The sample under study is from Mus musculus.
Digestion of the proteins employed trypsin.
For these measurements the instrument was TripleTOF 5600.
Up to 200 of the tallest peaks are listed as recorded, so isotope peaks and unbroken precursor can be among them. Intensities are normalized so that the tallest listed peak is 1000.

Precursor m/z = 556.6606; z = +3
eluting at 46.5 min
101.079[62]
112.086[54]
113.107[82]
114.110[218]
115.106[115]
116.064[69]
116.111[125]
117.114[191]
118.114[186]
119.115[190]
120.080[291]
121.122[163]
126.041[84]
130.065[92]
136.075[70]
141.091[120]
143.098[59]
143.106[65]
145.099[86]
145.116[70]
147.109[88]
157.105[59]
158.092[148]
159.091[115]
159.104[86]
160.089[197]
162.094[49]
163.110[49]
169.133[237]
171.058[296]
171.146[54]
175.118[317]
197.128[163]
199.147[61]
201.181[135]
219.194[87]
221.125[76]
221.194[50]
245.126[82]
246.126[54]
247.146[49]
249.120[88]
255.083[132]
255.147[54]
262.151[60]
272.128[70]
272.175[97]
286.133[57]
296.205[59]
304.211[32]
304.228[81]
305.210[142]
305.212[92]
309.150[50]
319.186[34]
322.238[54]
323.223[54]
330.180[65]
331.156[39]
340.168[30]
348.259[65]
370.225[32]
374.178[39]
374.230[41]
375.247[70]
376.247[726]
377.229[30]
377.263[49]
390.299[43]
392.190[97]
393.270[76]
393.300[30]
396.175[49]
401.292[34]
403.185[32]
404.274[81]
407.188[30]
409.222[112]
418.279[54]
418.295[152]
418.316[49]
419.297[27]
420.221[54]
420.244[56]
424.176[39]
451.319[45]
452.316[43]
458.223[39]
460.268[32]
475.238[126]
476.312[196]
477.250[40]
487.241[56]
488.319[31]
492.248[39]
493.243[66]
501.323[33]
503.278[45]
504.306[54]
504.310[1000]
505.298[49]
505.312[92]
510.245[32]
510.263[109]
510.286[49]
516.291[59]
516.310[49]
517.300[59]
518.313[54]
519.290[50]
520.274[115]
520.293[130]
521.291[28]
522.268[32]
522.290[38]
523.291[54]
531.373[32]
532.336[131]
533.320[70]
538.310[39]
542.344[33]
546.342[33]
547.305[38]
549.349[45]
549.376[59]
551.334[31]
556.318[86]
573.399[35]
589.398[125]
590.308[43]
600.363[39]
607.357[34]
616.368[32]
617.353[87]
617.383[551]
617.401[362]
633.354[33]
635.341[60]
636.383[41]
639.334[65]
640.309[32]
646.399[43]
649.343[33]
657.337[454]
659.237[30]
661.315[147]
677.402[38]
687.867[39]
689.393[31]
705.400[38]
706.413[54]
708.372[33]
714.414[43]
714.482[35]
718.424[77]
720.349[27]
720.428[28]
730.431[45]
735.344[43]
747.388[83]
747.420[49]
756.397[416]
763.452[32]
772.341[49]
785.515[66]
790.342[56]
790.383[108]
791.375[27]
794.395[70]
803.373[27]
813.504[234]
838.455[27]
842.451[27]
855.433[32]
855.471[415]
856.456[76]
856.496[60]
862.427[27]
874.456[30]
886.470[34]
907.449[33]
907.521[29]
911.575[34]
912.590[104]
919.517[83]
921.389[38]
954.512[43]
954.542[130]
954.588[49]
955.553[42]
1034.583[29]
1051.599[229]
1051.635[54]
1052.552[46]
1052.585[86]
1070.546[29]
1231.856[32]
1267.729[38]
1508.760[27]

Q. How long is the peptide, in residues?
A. It has 12 residues.

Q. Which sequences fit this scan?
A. [+304.2054]-AQLPVVVFTFSR, 99%

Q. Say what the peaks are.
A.
175.12 y1
262.15 y2
409.22 y3
510.26 y4
657.34 y5
756.40 y6
855.47 y7
954.54 y8
1051.60 y9
376.25 b1
504.31 b2
617.40 b3
813.50 b5
912.59 b6
158.09 y1-NH3
245.13 y2-NH3
392.19 y3-NH3
492.25 y4-H2O
493.24 y4-NH3
639.33 y5-H2O
640.31 y5-NH3
838.46 y7-NH3
1034.58 y9-NH3
517.30 y9-H2O^2
600.36 b3-NH3
348.26 a1
476.31 a2
589.40 a3
785.52 a5
169.13 int(PV-CO)
197.13 int(PV)
247.15 int(VF)
112.09 immonium R-NH3
305.21 tag ion
113.11 tag reporter
114.11 tag reporter
115.11 tag reporter
116.11 tag reporter
117.11 tag reporter
118.11 tag reporter
119.12 tag reporter
121.12 tag reporter
505.31 b2+i
955.55 y8+i

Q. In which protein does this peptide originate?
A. Superkiller complex protein 2 (Skic2, Q6NZR5), residues 562 to 573 (shared; other genes: 1).

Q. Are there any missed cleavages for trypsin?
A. Missed sites: 0.

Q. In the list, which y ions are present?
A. y1, y2, y3, y4, y5, y6, y7, y8 and y9.